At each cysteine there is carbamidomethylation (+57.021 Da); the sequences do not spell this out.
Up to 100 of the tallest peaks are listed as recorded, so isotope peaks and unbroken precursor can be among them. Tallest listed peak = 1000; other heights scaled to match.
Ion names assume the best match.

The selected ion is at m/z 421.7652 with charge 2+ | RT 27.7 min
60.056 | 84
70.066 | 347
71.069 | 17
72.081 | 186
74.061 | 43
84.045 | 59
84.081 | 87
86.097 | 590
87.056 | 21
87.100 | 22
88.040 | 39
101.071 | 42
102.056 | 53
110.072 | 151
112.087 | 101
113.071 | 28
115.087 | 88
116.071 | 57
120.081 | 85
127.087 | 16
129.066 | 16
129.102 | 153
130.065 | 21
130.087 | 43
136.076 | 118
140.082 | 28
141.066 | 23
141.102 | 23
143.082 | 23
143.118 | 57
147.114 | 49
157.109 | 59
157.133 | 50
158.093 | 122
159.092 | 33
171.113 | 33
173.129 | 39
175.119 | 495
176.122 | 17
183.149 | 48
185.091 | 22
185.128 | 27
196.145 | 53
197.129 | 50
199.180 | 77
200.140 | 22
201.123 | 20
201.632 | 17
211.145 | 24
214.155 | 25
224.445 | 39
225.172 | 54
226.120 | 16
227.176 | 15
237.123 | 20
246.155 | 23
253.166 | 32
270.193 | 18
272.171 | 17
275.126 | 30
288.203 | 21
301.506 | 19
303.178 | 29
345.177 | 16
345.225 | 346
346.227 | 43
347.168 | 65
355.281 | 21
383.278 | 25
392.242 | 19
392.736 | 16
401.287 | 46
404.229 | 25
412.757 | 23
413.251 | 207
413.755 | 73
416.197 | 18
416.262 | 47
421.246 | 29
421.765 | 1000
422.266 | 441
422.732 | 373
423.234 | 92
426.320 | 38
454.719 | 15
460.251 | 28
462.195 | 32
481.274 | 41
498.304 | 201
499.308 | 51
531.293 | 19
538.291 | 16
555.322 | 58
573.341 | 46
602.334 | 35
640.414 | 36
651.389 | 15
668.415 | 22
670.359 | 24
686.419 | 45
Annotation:
y1 +R: 175.119
y2 +L: 288.203
y3 +G: 345.225
y4 +D: 460.251
y5 +I: 573.341
y6 +I: 686.419
b2 +RI: 270.193
b3 +I: 383.278
b4 +D: 498.304
b5 +G: 555.322
b6 +L: 668.415
y1-18: 157.109
y1-17: 158.093
b2-17: 253.166
b4-17: 481.274
b6-17: 651.389
a3: 355.281
a6: 640.414
parent-18^2: 412.757
parent-17^2: 413.251
parent^2: 421.765
GL-28 internal: 143.118
GL internal: 171.113
II-28 internal: 199.180
II internal: 227.176
imm(L/I): 86.097
imm(D): 88.040
imm(R-17): 112.087
imm(L/I) 13C: 87.100
y1 13C: 176.122
y3 13C: 346.227
parent-17^2 13C: 413.755
parent^2 13C: 422.266
b4 13C: 499.308
Sequence: RIIDGLR (confidence 90%); else RIIDGIR (confidence 5%)
These differ only by I and L, which have the same mass.
Modifications: none
Molecular formula: C36H67N13O10
Theoretical neutral mass: 841.5134 Da
Explained intensity: 56%
Backbone bonds with an ion: 6 of 6
Source protein: Glutamine--fructose-6-phosphate aminotransferase [isomerizing] (glmS, A0ABY6I5J6)
Measured neutral mass: 841.516 Da
Stretches of unproven order: none

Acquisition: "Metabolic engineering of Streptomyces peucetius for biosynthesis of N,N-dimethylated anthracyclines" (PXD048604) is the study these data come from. The sample analysed here came from Streptomyces peucetius subsp. caesius. Digestion: trypsin. Data were collected with HCD fragmentation on Q Exactive HF.